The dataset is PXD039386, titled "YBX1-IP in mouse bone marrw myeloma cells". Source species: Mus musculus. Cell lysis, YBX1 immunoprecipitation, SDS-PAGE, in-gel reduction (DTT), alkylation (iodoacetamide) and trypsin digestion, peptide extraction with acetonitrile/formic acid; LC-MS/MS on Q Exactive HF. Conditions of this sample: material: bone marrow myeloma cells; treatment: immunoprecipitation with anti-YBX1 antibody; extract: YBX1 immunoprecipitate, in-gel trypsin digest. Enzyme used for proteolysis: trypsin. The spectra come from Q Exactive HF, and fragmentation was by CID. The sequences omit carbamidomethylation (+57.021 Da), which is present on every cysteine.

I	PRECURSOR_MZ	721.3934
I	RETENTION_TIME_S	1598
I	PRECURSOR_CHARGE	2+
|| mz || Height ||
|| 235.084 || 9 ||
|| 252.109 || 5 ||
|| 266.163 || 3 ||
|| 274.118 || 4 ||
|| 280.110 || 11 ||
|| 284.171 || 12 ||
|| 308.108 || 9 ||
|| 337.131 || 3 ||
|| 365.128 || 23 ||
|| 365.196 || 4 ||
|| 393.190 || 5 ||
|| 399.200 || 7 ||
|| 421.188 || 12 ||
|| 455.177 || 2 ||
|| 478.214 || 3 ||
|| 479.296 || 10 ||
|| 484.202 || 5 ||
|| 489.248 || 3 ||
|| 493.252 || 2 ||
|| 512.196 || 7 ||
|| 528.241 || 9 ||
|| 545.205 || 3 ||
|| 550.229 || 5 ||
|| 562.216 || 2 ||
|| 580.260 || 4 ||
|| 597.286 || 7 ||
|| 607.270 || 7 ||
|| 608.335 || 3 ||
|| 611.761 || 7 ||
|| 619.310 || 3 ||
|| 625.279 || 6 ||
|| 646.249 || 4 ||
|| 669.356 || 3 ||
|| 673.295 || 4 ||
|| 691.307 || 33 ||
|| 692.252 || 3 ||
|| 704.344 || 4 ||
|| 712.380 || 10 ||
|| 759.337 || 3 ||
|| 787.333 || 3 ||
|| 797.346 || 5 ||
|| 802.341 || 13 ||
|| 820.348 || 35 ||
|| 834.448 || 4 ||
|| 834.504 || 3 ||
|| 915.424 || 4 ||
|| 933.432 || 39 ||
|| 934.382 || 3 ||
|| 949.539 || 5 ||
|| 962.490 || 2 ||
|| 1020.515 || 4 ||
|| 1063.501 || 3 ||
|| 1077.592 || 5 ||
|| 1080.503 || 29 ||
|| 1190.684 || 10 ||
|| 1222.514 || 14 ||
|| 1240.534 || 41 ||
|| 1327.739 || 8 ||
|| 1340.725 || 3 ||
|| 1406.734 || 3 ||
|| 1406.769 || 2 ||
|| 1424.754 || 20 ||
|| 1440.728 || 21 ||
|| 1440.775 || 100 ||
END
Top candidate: NHLQDILEGFKK
Chance of being right: 90%
Formula: C65H104N18O19; Monoisotopic mass: 1440.7725 Da; Error: -0.2 ppm; Intensity explained: 14%; Backbone bonds with an ion: 8 of 11; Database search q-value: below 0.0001; Species: Mus musculus; Precursor neutral mass: 1440.772 Da; Residues the ladder does not order: F10-K12
Fragment ions:
| m/z | ion |
|---|---|
| 479.296 | y4 |
| 608.335 | y5 |
| 834.504 | y7 |
| 949.539 | y8 |
| 1077.592 | y9 |
| 1190.684 | y10 |
| 1327.739 | y11 |
| 252.109 | b2 |
| 365.196 | b3 |
| 493.252 | b4 |
| 834.448 | b7 |
| 1020.515 | b9 |
| 235.084 | b2-17 |
| 704.344 | b6-17 |
| 712.380 | precursor-18^2+ |